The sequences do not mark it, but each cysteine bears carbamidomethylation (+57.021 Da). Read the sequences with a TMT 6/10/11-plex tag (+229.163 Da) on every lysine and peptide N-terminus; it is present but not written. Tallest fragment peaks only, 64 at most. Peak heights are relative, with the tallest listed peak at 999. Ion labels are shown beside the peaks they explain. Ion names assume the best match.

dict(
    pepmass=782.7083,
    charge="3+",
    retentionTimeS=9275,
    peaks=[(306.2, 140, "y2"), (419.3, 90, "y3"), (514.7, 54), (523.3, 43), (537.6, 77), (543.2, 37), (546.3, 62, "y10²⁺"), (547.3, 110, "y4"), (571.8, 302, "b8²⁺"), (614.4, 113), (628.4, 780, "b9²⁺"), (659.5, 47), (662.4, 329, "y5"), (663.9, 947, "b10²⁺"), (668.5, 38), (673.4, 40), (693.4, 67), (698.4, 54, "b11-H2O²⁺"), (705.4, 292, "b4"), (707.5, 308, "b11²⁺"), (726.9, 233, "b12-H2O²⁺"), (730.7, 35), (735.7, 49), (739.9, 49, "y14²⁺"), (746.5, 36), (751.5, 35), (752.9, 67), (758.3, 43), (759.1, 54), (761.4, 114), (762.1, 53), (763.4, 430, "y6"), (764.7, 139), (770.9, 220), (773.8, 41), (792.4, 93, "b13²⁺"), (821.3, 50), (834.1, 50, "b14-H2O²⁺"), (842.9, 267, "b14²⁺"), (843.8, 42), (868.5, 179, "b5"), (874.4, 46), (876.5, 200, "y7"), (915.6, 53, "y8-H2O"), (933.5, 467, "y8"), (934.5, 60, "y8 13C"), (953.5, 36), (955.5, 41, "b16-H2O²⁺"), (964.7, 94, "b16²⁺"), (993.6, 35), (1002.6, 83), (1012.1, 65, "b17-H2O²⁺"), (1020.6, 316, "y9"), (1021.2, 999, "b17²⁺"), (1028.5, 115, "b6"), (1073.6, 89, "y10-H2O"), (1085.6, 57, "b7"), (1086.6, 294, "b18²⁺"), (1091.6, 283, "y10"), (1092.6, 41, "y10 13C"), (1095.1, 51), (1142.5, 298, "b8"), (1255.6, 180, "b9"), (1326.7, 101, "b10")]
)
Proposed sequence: N(deam)CTVYCGGIASGLTDQLMR
P(correct): 98%
Other candidates: none
Molecular formula: C94[13C]4H161N26[15N]O33S3
Calculated mass: 2345.1017 Da
Error: +0.6 ppm
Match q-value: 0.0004
Source protein: Nucleolysin TIAR (TIAL1, Q01085)
Protein's organism: Homo sapiens
Observed mass: 2345.103 Da

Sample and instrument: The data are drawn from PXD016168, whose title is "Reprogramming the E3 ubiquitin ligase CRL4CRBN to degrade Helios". The sample was obtained from Homo sapiens. The sample: run type: fraction series; strain: Jurkat; material: cells; health: T-cell acute lymphoblastic leukemia cell line; time: 4 hours; tmt channels: vehicle (DMSO) x3, ALV1 1 µM, ALV2 1 µM; fraction: 22. Peptides were produced with trypsin as the protease. The instrument in this experiment was Orbitrap Fusion Lumos; ions were fragmented by CID. MS2 resolution: low (0.5 m/z tolerance).